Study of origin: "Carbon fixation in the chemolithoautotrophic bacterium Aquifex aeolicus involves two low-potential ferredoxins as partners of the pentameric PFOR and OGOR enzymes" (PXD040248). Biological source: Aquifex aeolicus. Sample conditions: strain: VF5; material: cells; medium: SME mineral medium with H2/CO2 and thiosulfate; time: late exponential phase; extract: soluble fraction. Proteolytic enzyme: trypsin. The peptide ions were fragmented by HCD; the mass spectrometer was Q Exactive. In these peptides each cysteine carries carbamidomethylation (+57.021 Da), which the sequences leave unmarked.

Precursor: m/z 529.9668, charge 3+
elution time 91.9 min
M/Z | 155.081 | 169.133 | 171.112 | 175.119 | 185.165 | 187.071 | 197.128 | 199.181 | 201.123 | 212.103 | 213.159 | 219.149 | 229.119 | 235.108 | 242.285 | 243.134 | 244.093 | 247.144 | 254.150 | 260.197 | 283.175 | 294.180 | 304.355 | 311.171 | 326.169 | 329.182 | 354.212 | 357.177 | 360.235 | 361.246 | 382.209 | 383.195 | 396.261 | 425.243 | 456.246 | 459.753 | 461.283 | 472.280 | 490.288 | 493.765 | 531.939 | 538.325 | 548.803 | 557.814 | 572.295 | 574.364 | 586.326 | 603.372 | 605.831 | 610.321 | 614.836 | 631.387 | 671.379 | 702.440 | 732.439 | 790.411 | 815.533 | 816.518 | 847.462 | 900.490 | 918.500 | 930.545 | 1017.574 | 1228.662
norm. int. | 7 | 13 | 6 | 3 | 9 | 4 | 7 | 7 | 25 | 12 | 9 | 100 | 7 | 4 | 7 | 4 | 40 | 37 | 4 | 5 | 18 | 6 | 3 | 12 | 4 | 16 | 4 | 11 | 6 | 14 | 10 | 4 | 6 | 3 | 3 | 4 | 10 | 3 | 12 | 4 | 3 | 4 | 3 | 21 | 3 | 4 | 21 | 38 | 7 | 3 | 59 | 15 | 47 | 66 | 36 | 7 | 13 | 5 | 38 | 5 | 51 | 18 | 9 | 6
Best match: FVIGGPVADTGLTGRK (confidence 99%)
Modifications: none
Theoretical neutral mass: 1586.8780 Da
Bonds covered: 12 of 15
From protein: S-adenosylmethionine synthase (metK, O67222)
Residues: 225-240
Protein's organism: Aquifex aeolicus
Neutral mass: 1586.879 Da
Peak assignments: 155.081 -> internal-GP | 169.133 -> internal-PV-CO | 171.112 -> internal-IG | 185.165 -> internal-VI-CO | 187.071 -> internal-AD | 197.128 -> internal-PV | 212.103 -> internal-GGP | 213.159 -> internal-VI | 219.149 -> a2 | 247.144 -> b2 | 254.150 -> internal-GPV | 311.171 -> internal-GGPV | 329.182 -> internal-GLTG | 383.195 -> internal-PVAD | 459.753 -> y9²⁺ | 461.283 -> y4 | 548.803 -> y11-H2O²⁺ | 557.814 -> y11²⁺ | 574.364 -> y5 | 586.326 -> y12²⁺ | 605.831 -> y13-H2O²⁺ | 614.836 -> y13²⁺ | 631.387 -> y6 | 671.379 -> y14²⁺ | 732.439 -> y7 | 847.462 -> y8 | 900.490 -> y9-H2O | 918.500 -> y9 | 1017.574 -> y10 | 1228.662 -> b13
Apparently also in the isolation window: GADLVIETLK (2+), giving 244.093 -> b3 | 260.197 -> y2 | 357.177 -> b4 | 361.246 -> y3 | 456.246 -> b5 | 490.288 -> y4 | 603.372 -> y5 | 702.440 -> y6 | 930.545 -> y8